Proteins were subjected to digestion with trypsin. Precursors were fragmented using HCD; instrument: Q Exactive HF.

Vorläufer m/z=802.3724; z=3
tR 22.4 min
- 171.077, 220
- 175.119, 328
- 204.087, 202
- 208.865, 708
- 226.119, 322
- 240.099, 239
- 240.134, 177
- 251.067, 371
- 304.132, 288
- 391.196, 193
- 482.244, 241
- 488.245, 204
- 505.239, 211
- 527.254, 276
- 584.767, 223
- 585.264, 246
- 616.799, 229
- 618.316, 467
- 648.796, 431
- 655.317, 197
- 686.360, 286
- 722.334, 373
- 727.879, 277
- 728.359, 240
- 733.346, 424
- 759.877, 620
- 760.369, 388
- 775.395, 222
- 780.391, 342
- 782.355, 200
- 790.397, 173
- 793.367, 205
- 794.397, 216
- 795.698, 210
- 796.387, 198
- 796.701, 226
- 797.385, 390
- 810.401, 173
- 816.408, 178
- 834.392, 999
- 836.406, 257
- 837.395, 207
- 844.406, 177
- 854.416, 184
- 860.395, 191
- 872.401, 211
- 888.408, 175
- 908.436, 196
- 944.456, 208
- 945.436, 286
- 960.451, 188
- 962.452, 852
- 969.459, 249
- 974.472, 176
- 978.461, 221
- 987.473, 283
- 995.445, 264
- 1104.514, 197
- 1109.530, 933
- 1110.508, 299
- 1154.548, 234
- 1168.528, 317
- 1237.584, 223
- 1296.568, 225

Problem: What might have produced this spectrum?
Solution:
1) YKRANM[Oxidation]QMEQFQTDLNSER (95%)

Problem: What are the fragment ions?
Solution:
175.119 → y1
391.196 → y3
505.239 → y4
618.316 → y5
733.346 → y6
834.392 → y7
962.452 → y8
1109.530 → y9
1237.584 → y10
780.391 → b6
908.436 → b7
1168.528 → b9
584.767 → b9 2+
1296.568 → b10
648.796 → b10 2+
722.334 → b11 2+
944.456 → y8-H2O
945.436 → y8-NH3
796.701 → prec-NH3 3+
585.264 → b9 2+ iso1

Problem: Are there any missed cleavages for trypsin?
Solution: The enzyme failed to cut after K2 and R3, giving a count of 2.

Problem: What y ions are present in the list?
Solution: y1, y3, y4, y5, y6, y7, y8, y9 and y10.

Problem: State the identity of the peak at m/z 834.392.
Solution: Identity of m/z 834.392: y7 - the last 7 residues (TDLNSER), charge 1+.